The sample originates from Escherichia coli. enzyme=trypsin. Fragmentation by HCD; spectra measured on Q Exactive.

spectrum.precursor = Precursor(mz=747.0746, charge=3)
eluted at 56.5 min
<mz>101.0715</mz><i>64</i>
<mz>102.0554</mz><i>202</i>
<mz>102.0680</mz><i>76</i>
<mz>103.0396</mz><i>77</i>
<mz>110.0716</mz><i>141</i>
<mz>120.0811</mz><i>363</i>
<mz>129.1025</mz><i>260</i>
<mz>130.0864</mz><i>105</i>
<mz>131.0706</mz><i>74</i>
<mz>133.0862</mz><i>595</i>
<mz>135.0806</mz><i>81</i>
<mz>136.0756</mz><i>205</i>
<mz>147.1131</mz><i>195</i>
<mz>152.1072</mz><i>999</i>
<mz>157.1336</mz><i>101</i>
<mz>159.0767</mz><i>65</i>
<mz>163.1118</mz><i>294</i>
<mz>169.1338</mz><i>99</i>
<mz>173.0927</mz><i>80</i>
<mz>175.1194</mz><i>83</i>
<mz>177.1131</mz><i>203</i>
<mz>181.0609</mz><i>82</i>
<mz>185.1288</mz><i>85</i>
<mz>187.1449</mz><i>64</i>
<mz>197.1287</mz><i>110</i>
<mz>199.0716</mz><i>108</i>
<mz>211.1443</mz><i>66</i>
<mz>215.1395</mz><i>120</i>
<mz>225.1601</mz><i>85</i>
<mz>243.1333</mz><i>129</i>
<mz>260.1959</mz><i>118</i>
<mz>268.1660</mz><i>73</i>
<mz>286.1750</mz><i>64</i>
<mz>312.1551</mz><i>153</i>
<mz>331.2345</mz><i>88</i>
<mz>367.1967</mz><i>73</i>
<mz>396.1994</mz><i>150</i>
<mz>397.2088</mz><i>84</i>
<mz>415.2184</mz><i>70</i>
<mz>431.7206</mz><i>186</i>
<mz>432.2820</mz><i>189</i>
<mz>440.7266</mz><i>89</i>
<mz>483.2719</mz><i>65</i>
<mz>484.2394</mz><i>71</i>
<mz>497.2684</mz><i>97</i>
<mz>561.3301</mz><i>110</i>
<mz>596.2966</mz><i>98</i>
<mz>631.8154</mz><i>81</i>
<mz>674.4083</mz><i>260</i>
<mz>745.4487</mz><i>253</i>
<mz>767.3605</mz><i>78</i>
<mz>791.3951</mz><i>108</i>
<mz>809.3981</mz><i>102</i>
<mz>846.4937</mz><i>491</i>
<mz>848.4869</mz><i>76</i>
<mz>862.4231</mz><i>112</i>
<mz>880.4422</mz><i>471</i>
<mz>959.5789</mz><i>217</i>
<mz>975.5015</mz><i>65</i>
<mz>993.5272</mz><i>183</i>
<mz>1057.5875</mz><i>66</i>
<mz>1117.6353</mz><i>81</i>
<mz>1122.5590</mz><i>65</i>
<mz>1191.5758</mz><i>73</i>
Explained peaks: y1 +K 147.1131, y2 +L 260.1959, y3 +A 331.2345, y4 +T 432.2820, y5 +E 561.3301, y6 +L 674.4083, y7 +A 745.4487, y8 +T 846.4937, y9 +L 959.5789, b2 +LP 211.1443, b4 +AD 397.2088, b7 +DK[+68.0262]T 809.3981, b8 +A 880.4422, b8++ 440.7266, b9 +I 993.5272, b9++ 497.2684, b10 +E 1122.5590, y1-H2O 129.1025, y1-NH3 130.0864, b7-H2O 791.3951, b7-H2O++ 396.1994, b8-H2O++ 431.7206, b11-H2O++ 596.2966, b12-H2O++ 631.8154, internal AI-CO 157.1336, internal SA 159.0767, internal TA 173.0927, internal AI 185.1288, internal LT-CO 187.1449, internal LT-H2O 197.1287, internal LT 215.1395, internal IE 243.1333, internal TAI-H2O 268.1660, internal TAI 286.1750, internal DK[+68.0262] 312.1551, internal TAIE 415.2184, internal DK[+68.0262]TA 484.2394, imm E 102.0554
Putative peptide: LPADDK[+68.0262]TAIESALTALETALK
Conf.: 99%
Runners-up: none
Intensity explained: 56% | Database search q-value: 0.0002 | Protein: Chaperone protein DnaK (dnaK, P0A6Z0) | Species: Escherichia coli | Precursor neutral mass: 2238.202 Da